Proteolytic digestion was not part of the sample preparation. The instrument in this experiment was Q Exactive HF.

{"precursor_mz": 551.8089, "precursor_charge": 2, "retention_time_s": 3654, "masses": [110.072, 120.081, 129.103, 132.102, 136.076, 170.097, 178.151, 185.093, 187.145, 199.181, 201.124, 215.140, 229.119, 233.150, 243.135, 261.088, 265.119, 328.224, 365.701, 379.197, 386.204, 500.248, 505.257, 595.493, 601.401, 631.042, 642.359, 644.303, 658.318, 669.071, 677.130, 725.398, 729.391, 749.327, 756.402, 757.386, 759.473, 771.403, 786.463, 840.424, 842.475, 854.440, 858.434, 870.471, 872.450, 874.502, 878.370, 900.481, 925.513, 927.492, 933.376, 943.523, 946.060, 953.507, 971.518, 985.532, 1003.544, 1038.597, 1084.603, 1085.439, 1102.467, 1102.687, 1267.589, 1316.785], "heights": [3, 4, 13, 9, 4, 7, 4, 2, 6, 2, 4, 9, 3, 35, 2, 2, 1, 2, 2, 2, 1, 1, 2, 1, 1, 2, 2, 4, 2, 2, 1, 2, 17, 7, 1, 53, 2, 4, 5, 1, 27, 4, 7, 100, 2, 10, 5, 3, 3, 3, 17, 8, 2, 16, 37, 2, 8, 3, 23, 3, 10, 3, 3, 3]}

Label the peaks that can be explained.
132.10 [y(1) +L], 233.15 [y(2) +T], 759.47 [y(7)], 874.50 [y(8) +D], 1003.54 [y(9) +E], 229.12 [b(2) +VE], 500.25 [b(4) +DR], 644.30 [b(6) +SG], 757.39 [b(7) +I], 379.20 [b(7) 2+], 870.47 [b(8) +L], 971.52 [b(9) +T], 215.14 [y(2)-H2O], 328.22 [y(3)-H2O], 985.53 [y(9)-H2O], 953.51 [b(9)-H2O], 201.12 [a(2)], 729.39 [a(7)], 842.48 [a(8)], 943.52 [a(9)]

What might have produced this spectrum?
VEDRSGILTL, near certain

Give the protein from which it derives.
Protein strawberry notch homolog 1 (SBNO1, A3KN83), residues 1087 to 1096.

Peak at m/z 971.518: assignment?
Identity of m/z 971.518: b(9) - the first 9 residues (VEDRSGILT), charge 1+.

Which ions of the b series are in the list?
b2, b4, b6, b7, b8 and b9.